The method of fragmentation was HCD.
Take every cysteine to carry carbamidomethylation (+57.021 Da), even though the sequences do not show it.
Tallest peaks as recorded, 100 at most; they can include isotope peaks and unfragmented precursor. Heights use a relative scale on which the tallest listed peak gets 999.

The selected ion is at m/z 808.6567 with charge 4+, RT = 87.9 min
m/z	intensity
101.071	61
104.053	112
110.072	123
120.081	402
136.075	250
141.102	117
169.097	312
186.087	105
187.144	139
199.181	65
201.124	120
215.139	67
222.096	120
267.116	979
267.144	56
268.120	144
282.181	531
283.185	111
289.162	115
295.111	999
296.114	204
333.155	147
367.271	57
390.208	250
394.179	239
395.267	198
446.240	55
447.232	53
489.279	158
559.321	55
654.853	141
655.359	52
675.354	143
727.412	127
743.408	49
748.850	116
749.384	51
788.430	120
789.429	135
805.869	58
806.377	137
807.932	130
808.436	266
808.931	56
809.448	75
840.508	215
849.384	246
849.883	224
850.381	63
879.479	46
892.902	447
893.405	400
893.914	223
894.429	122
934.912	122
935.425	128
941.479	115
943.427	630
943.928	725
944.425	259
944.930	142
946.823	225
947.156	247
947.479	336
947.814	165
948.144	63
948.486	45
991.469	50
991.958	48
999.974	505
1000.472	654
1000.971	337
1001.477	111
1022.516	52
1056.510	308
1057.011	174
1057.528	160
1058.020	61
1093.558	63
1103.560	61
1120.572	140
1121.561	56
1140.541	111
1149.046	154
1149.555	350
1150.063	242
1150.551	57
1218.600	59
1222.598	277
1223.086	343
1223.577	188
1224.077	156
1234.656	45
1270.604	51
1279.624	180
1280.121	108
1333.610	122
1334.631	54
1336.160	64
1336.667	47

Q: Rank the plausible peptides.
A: MYVPALIFGQLLTSSNYDDDEKKVTGGRN 0.99

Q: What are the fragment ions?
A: 289.162 -> y2, 1103.560 -> y10, 1218.600 -> y11, 1333.610 -> y12, 748.850 -> y13 2+, 805.869 -> y14 2+, 849.384 -> y15 2+, 892.902 -> y16 2+, 943.427 -> y17 2+, 999.974 -> y18 2+, 1056.510 -> y19 2+, 1149.046 -> y21 2+, 1222.598 -> y22 2+, 946.823 -> y26 3+, 295.111 -> b2, 394.179 -> b3, 675.354 -> b6, 788.430 -> b7, 1120.572 -> b10, 934.912 -> y17-NH3 2+, 991.469 -> y18-NH3 2+, 1140.541 -> y21-NH3 2+, 1270.604 -> y23-NH3 2+, 267.116 -> a2, 141.102 -> int PA-CO, 169.097 -> int PA, 186.087 -> int GQ, 187.144 -> int LT-CO, 201.124 -> int VT, 215.139 -> int LT, 282.181 -> int PAL, 333.155 -> int FGQ, 446.240 -> int IFGQ, 101.071 -> imm Q, 104.053 -> imm M, 120.081 -> imm F, 136.075 -> imm Y, 268.120 -> a2 iso1, 283.185 -> int PAL iso1, 296.114 -> b2 iso1, 849.883 -> y15 2+ iso1, 850.381 -> y15 2+ iso2, 893.405 -> y16 2+ iso1, 893.914 -> y16 2+ iso2, 943.928 -> y17 2+ iso1, 944.425 -> y17 2+ iso2, 944.930 -> y17 2+ iso3, 947.156 -> y26 3+ iso1, 1000.472 -> y18 2+ iso1, 1000.971 -> y18 2+ iso2, 1001.477 -> y18 2+ iso3, 1057.011 -> y19 2+ iso1, 1149.555 -> y21 2+ iso1, 1150.063 -> y21 2+ iso2

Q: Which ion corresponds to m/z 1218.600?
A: The m/z 1218.600 peak is y11, meaning the last 11 residues (DDEKKVTGGRN), charge 1+.

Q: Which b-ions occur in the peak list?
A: b2, b3, b6, b7 and b10.